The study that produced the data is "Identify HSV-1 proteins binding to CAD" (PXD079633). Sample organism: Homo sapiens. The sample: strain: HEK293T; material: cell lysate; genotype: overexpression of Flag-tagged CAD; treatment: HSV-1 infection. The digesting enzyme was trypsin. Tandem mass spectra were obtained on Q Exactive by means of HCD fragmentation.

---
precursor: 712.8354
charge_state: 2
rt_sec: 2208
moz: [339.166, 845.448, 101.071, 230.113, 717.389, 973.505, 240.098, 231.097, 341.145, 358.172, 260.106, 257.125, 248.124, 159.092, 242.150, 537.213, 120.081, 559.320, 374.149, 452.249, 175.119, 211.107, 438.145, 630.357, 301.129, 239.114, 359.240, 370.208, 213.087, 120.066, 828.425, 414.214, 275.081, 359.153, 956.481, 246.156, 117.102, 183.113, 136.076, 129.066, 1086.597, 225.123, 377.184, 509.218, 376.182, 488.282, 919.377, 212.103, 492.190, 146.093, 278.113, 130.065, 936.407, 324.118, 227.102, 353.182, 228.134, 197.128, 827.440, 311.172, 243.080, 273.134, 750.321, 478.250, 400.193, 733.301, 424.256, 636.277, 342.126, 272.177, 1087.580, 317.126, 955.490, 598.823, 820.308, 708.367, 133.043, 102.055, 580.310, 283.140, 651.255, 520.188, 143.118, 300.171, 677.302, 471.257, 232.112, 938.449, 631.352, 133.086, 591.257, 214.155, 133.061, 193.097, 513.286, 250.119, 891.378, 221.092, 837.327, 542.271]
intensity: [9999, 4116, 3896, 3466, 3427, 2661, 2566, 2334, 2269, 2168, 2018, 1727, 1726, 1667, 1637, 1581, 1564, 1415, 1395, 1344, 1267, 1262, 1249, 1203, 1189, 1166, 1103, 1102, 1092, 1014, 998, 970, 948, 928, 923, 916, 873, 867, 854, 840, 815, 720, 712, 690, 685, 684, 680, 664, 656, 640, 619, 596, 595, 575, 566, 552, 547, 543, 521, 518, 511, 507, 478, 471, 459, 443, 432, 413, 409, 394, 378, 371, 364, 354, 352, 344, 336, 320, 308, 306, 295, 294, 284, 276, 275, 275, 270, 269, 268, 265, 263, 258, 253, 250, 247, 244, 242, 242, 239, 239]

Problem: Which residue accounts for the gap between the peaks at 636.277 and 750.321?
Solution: The observed gap, 114.044, agrees with the residue mass of asparagine (N), 114.043.

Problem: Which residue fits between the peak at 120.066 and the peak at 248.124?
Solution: Spacing 128.058 -> glutamine (Q), residue mass 128.059.

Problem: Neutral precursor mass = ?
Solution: Computed: 1423.656 Da. Method: (m/z − 1.00728) × 2.

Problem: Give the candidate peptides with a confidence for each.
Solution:
1) VC(cam)NYVNWIQQT, probability 99%

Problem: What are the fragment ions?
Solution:
101.071 → Q immonium
102.055 → y1-H2O
120.066 → y1
133.043 → C(cam) immonium
136.076 → Y immonium
159.092 → W immonium
230.113 → y2-H2O
231.097 → y2-NH3
232.112 → a2
248.124 → y2
260.106 → b2
358.172 → y3-H2O
359.153 → y3-NH3
370.208 → int IQQ
374.149 → b3
376.182 → y3
377.184 → int NYV
414.214 → int NWI
438.145 → int C(cam)NY
471.257 → y4-H2O
509.218 → a4
513.286 → int VNWI
520.188 → b4-NH3
537.213 → b4
542.271 → int NWIQ
636.277 → b5
733.301 → b6-NH3
750.321 → b6
919.377 → b7-NH3
936.407 → b7

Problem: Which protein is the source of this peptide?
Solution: Trypsin (P00761, Sus scrofa), residues 217 to 227.